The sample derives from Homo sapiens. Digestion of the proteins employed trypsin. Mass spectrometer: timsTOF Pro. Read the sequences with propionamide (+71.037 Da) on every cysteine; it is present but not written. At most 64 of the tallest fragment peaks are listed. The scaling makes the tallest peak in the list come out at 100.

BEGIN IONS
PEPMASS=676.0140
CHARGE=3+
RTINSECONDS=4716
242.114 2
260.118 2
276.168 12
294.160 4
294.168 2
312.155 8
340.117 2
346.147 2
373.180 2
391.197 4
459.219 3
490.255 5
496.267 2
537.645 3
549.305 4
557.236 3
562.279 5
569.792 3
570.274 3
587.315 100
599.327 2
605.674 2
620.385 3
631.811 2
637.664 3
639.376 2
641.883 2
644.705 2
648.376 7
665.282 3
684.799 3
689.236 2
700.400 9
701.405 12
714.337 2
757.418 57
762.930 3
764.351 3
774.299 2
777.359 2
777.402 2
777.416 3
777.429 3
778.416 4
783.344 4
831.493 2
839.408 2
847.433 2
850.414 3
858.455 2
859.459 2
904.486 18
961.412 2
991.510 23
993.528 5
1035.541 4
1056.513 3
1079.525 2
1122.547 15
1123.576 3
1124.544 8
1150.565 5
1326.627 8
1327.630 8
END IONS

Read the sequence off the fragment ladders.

Precursor m/z 676.0140, charge 3+, neutral mass 2025.020 Da.

The y-ion series, read from the C-terminus, with a start of 19.018 (water plus a proton):
y2 276.168: +257.150 = a gap that fits E + K, or R + T (order open)
y3 391.197: +115.029 = D
y4 490.255: +99.058 = V
y5 587.315: +97.060 = P
y6 700.400: +113.085 = L/I
y7 757.418: +57.018 = G
y8 904.486: +147.068 = F
y9 1035.541: +131.055 = M
y10 1150.565: +115.024 = D
Intact peptide (MH+) less the final y ion: 875.46 = an unresolved gap

b-ion series, N-terminus onward, starting at 1.007 (a proton):
b? 549.305: +548.298 = an unresolved gap
b? 648.376: +99.071 = V
b? 777.416: +129.040 = E
b? 991.510: +214.094 = a gap that fits D + V (order open)
b? 1122.547: +131.037 = M
b? 1326.627: +204.080 = a gap that fits F + G (order open)

Joining the ladders at b 777.416 and y 1150.565: 99.05 = V

Putting the steps together: [548.298]VEVDMFGLPVD[257.150]. This is not a full sequence. I and L are not distinguished.

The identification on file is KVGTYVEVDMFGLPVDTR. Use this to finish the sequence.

- KVGTY: calculated 548.296, observed 548.298
- TR: calculated 257.149, observed 257.150
Whole peptide: calculated 2025.024 Da, measured 2025.020.

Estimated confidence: 99%
Peak assignments: 276.168 y2 +TR; 391.197 y3 +D; 490.255 y4 +V; 587.315 y5 +P; 294.160 y5(2+); 700.400 y6 +L; 757.418 y7 +G; 904.486 y8 +F; 1035.541 y9 +M; 1150.565 y10 +D; 549.305 b5; 648.376 b6 +V; 777.416 b7 +E; 991.510 b9 +VD; 496.267 b9(2+); 1122.547 b10 +M; 1326.627 b12 +FG; 373.180 y3-H2O; 858.455 b8-H2O; 859.459 b8-NH3; 312.155 int PVD; 346.147 int VDM; 1327.630 b12 13C